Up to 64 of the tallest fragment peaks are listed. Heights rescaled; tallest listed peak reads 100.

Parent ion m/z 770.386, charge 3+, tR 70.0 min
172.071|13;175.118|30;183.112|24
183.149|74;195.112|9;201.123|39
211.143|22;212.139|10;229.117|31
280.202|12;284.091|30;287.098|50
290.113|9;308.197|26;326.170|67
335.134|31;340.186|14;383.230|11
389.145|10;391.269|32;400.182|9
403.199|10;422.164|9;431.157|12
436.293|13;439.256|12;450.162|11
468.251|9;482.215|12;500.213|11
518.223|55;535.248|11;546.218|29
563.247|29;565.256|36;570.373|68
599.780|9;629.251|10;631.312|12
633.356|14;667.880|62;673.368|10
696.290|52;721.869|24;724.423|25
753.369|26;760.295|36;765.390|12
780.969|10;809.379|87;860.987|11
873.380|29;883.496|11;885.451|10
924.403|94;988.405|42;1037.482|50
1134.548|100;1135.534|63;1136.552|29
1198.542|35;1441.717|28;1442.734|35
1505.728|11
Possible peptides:
- LDGNYLKPPIPLDLMM[Oxidation]C[Carbamidomethyl]FR (0.90)
- LDGNYLKPPIPLDLM[Oxidation]MC[Carbamidomethyl]FR (0.10)
Localization is not certain.
Molecular formula: C104H165N25O28S3 | Monoisotopic mass: 2308.1418 Da | Share of listed intensity explained: 54% | Backbone bonds with an ion: 11 of 18 | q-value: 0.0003 | From protein: Prolargin (PRELP, P51888) | Residues: 357-375 | Residues whose order the peaks leave open: L1-D2, G3-N4, L6-K7, P8-I10, P11-L12, C17-F18
Fragment matches (first sequence): {"175.118": "y1", "482.215": "y3", "629.251": "y4", "760.295": "y5", "873.380": "y6", "988.405": "y7", "1198.542": "y9", "599.780": "y9(2+)", "1505.728": "y12", "753.369": "y12(2+)", "229.117": "b2", "400.182": "b4", "563.247": "b5", "565.256": "y4-64", "696.290": "y5-64", "809.379": "y6-64", "924.403": "y7-64", "1134.548": "y9-64", "546.218": "b5-17", "201.123": "a2", "535.248": "a5", "287.098": "internal-DGN", "308.197": "internal-PPI", "326.170": "internal-PLD", "335.134": "internal-GNY", "436.293": "internal-LKPP", "439.256": "internal-IPLD", "450.162": "internal-DGNY", "633.356": "internal-PPIPLD"}

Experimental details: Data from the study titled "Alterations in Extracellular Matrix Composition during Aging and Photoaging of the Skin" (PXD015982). Source species: Homo sapiens. Recorded for this sample: material: skin, inner arm (sun-protected); extract: cellular fraction (NaCl/CHAPS). The protease used was trypsin. Acquisition instrument: LTQ Orbitrap Velos.